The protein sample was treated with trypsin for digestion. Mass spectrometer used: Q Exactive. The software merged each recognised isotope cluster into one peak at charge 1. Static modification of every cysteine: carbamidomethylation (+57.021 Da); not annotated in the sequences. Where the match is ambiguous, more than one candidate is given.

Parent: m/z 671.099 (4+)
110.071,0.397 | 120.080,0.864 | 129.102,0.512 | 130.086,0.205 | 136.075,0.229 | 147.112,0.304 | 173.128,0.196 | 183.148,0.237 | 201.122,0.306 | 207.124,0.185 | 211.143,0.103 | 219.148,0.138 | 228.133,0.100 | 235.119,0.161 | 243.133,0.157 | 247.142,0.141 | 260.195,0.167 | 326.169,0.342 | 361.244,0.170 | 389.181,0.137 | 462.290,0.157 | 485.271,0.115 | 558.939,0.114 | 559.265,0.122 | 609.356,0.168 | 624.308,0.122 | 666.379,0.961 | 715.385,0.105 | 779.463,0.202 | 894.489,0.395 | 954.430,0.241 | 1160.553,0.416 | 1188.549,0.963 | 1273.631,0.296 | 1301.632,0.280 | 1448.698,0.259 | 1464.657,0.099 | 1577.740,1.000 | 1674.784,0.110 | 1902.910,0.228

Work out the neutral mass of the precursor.
2680.367 Da = 4 × (m/z − 1.00728).

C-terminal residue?
K = lysine.

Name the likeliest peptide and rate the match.
ISTHNTHYPHIFEPLDLGFTTLK, probability 99%

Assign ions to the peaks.
y1+ +K (147.112) | y2+ +L (260.195) | y3+ +T (361.244) | y4+ +T (462.290) | y5+ +F (609.356) | y6+ +G (666.379) | y7+ +L (779.463) | y8+ +D (894.489) | b2+ +IS (201.122) | b8+ (954.430) | b10+ +PH (1188.549) | b11+ +I (1301.632) | b12+ +F (1448.698) | b13+ +E (1577.740) | b14+ +P (1674.784) | b14+++ (558.939) | b16+ +LD (1902.910) | y1-H2O+ (129.102) | y1-NH3+ (130.086) | a2+ (173.128) | a10+ (1160.553) | a11+ (1273.631) | internal-PL-CO (183.148) | internal-PH-CO (207.124) | internal-PL (211.143) | internal-PH (235.119) | internal-PLD (326.169) | internal-PHIFE (624.308) | imm(H) (110.071) | imm(F) (120.080) | imm(Y) (136.075)

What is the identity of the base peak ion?
For m/z 1577.740, the assignment is b13+: the first 13 residues (ISTHNTHYPHIFE), charge 1+.

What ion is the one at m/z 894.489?
That peak, m/z 894.489, is y8+: the last 8 residues (DLGFTTLK), charge 1+.